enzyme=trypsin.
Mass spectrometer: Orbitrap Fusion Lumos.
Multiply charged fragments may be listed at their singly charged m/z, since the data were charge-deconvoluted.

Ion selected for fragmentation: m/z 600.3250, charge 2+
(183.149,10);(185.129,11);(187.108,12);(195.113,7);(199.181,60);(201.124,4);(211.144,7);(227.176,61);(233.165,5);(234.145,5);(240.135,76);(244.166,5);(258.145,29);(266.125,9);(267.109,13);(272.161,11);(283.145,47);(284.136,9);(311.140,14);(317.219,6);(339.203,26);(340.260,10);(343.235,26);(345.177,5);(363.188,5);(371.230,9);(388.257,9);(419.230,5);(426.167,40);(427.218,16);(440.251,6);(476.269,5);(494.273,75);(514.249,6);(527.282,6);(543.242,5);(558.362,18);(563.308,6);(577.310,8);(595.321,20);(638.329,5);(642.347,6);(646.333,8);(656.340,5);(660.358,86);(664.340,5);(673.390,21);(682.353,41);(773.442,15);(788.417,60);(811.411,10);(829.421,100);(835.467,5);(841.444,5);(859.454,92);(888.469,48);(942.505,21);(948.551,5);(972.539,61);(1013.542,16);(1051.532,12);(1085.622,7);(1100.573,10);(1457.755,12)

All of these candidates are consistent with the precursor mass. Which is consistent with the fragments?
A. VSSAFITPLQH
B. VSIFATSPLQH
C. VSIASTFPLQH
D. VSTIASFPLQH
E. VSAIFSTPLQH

E - VSAIFSTPLQH. The b and y ions that match come to 7 for A, 6 for B, 7 for C, 5 for D and 11 for E.

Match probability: 0.99
Ions assigned: 187.108 (b2), 240.135 (b3-18), 258.145 (b3), 266.125 (y2-18), 267.109 (y2-17), 272.161 (SAI internal), 284.136 (y2), 339.203 (PLQ internal), 343.235 (a4), 371.230 (b4), 419.230 (SAIF internal), 440.251 (TPLQ internal), 494.273 (y4), 577.310 (y5-18), 595.321 (y5), 664.340 (y6-18), 682.353 (y6), 811.411 (y7-18), 829.421 (y7), 942.505 (y8), 1013.542 (y9), 1100.573 (y10)